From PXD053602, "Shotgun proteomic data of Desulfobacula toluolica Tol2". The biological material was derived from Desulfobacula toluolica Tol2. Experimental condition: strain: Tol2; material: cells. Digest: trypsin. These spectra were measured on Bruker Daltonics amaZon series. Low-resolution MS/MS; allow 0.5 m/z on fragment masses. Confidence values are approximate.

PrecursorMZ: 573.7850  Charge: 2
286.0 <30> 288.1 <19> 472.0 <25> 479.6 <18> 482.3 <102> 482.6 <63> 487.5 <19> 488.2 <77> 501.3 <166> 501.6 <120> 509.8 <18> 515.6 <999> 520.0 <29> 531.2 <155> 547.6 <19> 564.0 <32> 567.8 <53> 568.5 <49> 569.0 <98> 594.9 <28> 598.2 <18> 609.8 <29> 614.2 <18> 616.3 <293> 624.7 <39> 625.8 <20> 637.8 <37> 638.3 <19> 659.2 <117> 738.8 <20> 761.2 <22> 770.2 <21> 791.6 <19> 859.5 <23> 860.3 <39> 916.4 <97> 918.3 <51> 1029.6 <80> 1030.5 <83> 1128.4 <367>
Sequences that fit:
* VVSAMQDQGIV 99%
Error: -17.1 ppm | Explained intensity: 28% | Observed mass: 1145.555 Da
Peak annotations: 286.0 b3; 288.1 y3; 488.2 b5; 531.2 y5; 598.2 b6-H2O; 616.3 b6; 659.2 y6; 859.5 b8; 916.4 b9; 1029.6 b10; 1030.5 y10-NH3